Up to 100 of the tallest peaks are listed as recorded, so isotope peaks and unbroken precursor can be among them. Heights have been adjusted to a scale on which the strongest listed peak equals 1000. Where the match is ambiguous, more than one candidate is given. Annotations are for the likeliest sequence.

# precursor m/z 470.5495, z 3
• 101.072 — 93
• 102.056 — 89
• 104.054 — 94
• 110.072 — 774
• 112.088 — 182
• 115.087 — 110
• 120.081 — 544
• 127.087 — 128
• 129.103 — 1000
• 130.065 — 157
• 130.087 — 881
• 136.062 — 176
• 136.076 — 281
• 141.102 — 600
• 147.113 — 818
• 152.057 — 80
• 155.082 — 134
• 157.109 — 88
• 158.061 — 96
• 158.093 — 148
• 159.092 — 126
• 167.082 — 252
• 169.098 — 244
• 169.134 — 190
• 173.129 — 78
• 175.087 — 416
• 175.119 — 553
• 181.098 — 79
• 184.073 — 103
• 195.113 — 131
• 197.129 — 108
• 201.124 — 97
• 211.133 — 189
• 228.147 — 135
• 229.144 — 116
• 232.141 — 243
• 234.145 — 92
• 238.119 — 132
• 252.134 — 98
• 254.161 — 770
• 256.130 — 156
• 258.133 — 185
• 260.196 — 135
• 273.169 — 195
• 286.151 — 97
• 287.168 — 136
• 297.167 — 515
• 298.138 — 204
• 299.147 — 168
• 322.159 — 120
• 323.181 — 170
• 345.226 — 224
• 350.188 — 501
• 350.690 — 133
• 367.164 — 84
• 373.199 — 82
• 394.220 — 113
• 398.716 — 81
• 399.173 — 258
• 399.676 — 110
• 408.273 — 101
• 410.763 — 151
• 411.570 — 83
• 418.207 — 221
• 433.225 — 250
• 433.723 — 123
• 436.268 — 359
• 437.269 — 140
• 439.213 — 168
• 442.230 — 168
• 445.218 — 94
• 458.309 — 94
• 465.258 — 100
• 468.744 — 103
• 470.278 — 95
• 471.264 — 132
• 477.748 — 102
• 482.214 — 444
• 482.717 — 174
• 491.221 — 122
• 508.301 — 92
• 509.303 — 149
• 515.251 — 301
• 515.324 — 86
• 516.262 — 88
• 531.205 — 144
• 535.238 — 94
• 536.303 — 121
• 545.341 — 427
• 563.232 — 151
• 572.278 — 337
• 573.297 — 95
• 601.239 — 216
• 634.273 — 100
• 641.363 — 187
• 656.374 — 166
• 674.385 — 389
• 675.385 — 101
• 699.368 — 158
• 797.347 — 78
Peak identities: 110.072 immonium H, 112.088 immonium R-17, 129.103 y1-18, 130.087 y1-17, 147.113 y1, 201.124 y4-17(2+), 238.119 internal PSA-18, 254.161 b2, 256.130 internal PSA, 260.196 y2, 287.168 b5-98(2+), 323.181 b3-98, 399.173 b7-98(2+), 399.676 b7-98(2+) M+1, 436.268 b4-98, 437.269 b4-98 M+1, 491.221 b9-98(2+), 515.324 y5, 531.205 b9-18(2+), 641.363 y7-98, 797.347 b7-98
Matches:
1. RPS(ph)LHGS(ph)PSALK 0.99
Modifications: phosphorylation on S3 and phosphorylation on S7
Chemical formula: C54H94N18O22P2
Calculated monoisotopic mass: 1408.6265 Da
Precursor error: +0.1 ppm
Bond coverage: 4 of 11
Protein match: Fibronectin type-III domain-containing protein (NCU03136, Q7SDV4)
Protein's organism: Neurospora crassa
Measured neutral mass: 1408.627 Da

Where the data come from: The sample was prepared from Neurospora crassa. Experimental condition: strain: FGSC 2489; genotype: wild type; medium: Vogel's salts, pre-grown on 2% sucrose; treatment: D-galacturonic acid + L-rhamnose; dose: 1 mM each; time: 2 minute; extract: IMAC phosphopeptide enrichment. Enzymatic digestion was performed using trypsin. Instrument used: Q Exactive.